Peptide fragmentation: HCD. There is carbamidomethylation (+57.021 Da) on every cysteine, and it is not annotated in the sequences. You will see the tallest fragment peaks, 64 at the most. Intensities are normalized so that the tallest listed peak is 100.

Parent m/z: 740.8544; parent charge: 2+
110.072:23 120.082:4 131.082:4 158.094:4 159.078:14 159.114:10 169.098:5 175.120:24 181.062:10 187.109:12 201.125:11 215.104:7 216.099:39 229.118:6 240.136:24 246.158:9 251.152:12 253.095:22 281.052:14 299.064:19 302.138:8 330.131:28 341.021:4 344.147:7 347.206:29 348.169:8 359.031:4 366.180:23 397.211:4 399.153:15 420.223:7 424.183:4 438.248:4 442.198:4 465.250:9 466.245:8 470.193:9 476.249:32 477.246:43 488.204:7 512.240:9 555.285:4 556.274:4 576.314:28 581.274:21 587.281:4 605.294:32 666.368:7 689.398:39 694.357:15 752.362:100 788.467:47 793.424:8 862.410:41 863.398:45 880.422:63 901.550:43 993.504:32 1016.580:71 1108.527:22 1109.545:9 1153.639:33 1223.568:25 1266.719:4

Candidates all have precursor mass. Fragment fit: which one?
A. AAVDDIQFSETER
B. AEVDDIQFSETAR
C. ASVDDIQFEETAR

C: ASVDDIQFEETAR. Compare the matched b and y ions: 1 for A, 4 for B and 12 for C.

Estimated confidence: confident, 99%
Fragment annotation:
mz,ion
120.082,F immonium
131.082,a2
158.094,y1-NH3
159.078,b2
159.114,internal-SV-CO
169.098,internal-SV-H2O
175.120,y1
187.109,internal-SV
201.125,internal-DI-CO
215.104,internal-VD
229.118,internal-DI
240.136,b3-H2O
246.158,y2
302.138,internal-SVD
330.131,internal-VDD
344.147,internal-DDI
347.206,y3
470.193,b5-H2O
476.249,y4
488.204,b5
587.281,y5-H2O
605.294,y5
752.362,y6
862.410,y7-H2O
863.398,y7-NH3
880.422,y7
993.504,y8
1108.527,y9
1223.568,y10